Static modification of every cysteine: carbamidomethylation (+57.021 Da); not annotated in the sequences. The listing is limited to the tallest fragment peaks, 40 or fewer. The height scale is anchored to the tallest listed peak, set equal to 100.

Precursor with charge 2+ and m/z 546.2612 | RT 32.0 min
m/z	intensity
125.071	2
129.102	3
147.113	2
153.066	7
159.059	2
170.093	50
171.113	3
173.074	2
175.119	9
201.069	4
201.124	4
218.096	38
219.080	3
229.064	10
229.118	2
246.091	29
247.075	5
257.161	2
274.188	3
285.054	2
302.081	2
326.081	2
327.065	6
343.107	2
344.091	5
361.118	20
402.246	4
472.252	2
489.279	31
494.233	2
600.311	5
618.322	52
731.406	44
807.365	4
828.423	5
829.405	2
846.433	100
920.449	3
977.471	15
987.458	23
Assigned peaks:
- y1 +R, 175.119
- y2 +V, 274.188
- y3 +Q, 402.246
- y4 +S, 489.279
- y5 +E, 618.322
- y6 +I, 731.406
- y7 +D, 846.433
- y8 +M, 977.471
- b2 +NM, 246.091
- b3 +D, 361.118
- y2-NH3, 257.161
- y4-NH3, 472.252
- y5-H2O, 600.311
- y7-H2O, 828.423
- y7-NH3, 829.405
- b2-NH3, 229.064
- b3-H2O, 343.107
- b3-NH3, 344.091
- a2, 218.096
- internal-DI-CO, 201.124
- internal-MD-CO, 219.080
- internal-DI, 229.118
- internal-MD, 247.075
ID: NMDIESQVR [firm]
Modified residues: none
Calculated mass: 1090.5077 Da
Bonds covered: 8 of 8
Protein match: Inosine-5'-monophosphate dehydrogenase (guaB, A0AA86DYY9)
Protein positions: 72-80
Measured neutral mass: 1090.508 Da
Order not shown by the fragments: none

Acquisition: Organisms in this study: Sulfurospirillum multivorans and Sulfurospirillum cavolei NBRC 109482. Experimental condition: material: cells; extract: crude extract, short SDS gel cleanup. Enzyme used for proteolysis: trypsin. Instrument: Orbitrap Fusion, HCD.